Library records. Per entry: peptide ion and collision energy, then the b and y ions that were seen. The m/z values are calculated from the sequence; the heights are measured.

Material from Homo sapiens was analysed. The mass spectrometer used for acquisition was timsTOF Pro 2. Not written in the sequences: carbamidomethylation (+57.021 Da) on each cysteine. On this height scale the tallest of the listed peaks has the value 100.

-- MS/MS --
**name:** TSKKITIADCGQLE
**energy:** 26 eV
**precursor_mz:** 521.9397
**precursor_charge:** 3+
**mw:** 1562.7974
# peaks
* 261.145   59 y2+
* 445.277   51 b4+
* 479.782   40 b9++
* 558.361   37 b5+
* 559.797   56 b10++
* 588.308   66 b11++
* 652.337   100 b12++
* 659.409   37 b6+
* 708.879   48 b13++
* 772.493   12 b7+
* 843.530   30 b8+
* 958.557   36 b9+
* 1119.535   25 y10+
* 1175.609   22 b11+

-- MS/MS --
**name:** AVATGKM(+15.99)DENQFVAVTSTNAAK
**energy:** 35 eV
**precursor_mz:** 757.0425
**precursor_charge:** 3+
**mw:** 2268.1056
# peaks
* 242.150   22 b3+
* 343.198   17 b4+
* 346.682   18 y7++
* 403.230   14 y4+
* 504.278   25 y5+
* 517.235   19 b10++
* 528.314   26 b6+
* 581.264   59 b11++
* 591.310   42 y6+
* 654.798   31 b12++
* 675.349   11 b7+
* 692.357   80 y7+
* 704.332   24 b13++
* 739.851   16 b14++
* 740.376   24 y14++
* 789.385   18 b15++
* 790.376   12 b8+
* 791.426   53 y8+
* 839.909   16 b16++
* 862.463   100 y9+
* 919.419   11 b9+
* 961.531   56 y10+
* 963.965   19 y18++
* 1014.489   29 y19++
* 1026.489   15 b20++
* 1033.462   10 b10+
* 1050.007   21 y20++
* 1108.600   15 y11+
* 1161.521   22 b11+
* 1236.658   7 y12+
* 1308.589   14 b12+
* 1407.657   20 b13+
* 1478.694   12 b14+

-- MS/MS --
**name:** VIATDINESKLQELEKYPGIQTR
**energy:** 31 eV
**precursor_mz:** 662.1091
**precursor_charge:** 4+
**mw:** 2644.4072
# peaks
* 213.160   68 b2+
* 336.195   78 y6++
* 404.225   20 y3+
* 417.727   77 y7++
* 481.775   49 y8++
* 500.271   37 b5+
* 517.309   55 y4+
* 574.331   51 y5+
* 602.838   36 y10++
* 656.859   85 b12++
* 667.359   97 y11++
* 671.383   63 y6+
* 731.388   10 y12++
* 787.930   63 y13++
* 834.447   72 y7+
* 895.494   75 y15++
* 960.015   52 y16++
* 962.542   21 y8+
* 988.023   39 b17++
* 1017.037   100 y17++
* 1073.579   57 y18++
* 1091.584   45 y9+
* 1131.092   57 y19++
* 1204.668   17 y10+
* 1217.135   39 y21++

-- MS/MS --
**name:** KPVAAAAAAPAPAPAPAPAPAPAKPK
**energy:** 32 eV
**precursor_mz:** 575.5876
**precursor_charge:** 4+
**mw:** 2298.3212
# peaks
* 226.155   41 b2+
* 244.166   19 y2+
* 270.679   40 y5++
* 305.190   35 b7++
* 340.708   36 b8++
* 354.724   20 y7++
* 372.261   17 y3+
* 376.227   40 b9++
* 396.261   30 b4+
* 438.769   30 y9++
* 443.298   48 y4+
* 460.272   39 b11++
* 467.298   16 b5+
* 474.287   17 y10++
* 508.798   18 b12++
* 522.814   36 y11++
* 538.335   38 b6+
* 540.350   78 y5+
* 544.317   65 b13++
* 558.332   16 y12++
* 592.843   42 b14++
* 606.859   39 y13++
* 609.372   93 b7+
* 611.388   15 y6+
* 642.377   29 y14++
* 676.888   19 b16++
* 680.409   90 b8+
* 690.904   39 y15++
* 708.440   94 y7+
* 726.422   17 y16++
* 751.446   100 b9+
* 774.948   22 y17++
* 779.477   34 y8+
* 848.499   22 b10+
* 876.530   39 y9+
* 919.536   20 b11+
* 947.567   22 y10+
* 964.541   13 b23++
* 1016.589   9 b12+
* 1044.620   26 y11+
* 1087.626   14 b13+
* 1115.657   20 y12+
* 1184.679   4 b14+
* 1212.710   17 y13+
* 1255.716   24 b15+
* 1283.747   16 y14+

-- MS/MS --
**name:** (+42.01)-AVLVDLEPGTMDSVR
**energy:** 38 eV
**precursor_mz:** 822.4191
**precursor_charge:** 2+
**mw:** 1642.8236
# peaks
* 213.123   47 b2+
* 326.207   81 b3+
* 425.276   62 b4+
* 476.246   37 y4+
* 540.303   94 b5+
* 607.287   16 y5+
* 653.387   72 b6+
* 708.334   31 y6+
* 765.356   32 y7+
* 782.429   56 b7+
* 862.409   100 y8+
* 991.451   74 y9+
* 1104.535   39 y10+
* 1219.562   51 y11+
* 1318.631   30 y12+

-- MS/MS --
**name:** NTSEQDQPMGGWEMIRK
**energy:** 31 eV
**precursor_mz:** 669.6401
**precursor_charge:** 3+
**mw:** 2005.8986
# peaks
* 216.098   23 b2+
* 303.130   36 b3+
* 303.214   30 y2+
* 416.298   28 y3+
* 432.173   36 b4+
* 488.755   5 y8++
* 547.338   28 y4+
* 554.276   29 y9++
* 560.231   34 b5+
* 602.802   37 y10++
* 666.831   52 y11++
* 675.258   56 b6+
* 676.381   35 y5+
* 724.345   90 y12++
* 788.374   43 y13++
* 803.317   37 b7+
* 852.895   100 y14++
* 862.460   23 y6+
* 896.411   74 y15++
* 900.369   32 b8+
* 919.482   14 y7+
* 930.904   24 b16++
* 946.935   30 y16++
* 976.503   51 y8+
* 1031.410   11 b9+
* 1088.431   6 b10+
* 1107.544   20 y9+
* 1145.453   20 b11+
* 1204.597   19 y10+
* 1332.655   5 y11+
* 1447.682   20 y12+

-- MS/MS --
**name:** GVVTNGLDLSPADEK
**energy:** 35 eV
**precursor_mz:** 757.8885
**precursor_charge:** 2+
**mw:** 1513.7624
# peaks
* 256.166   59 b3+
* 276.155   21 y2+
* 357.213   50 b4+
* 391.182   48 y3+
* 462.219   17 y4+
* 559.272   100 y5+
* 646.304   43 y6+
* 759.388   5 y7+
* 874.415   72 y8+
* 987.499   6 y9+
* 1044.521   49 y10+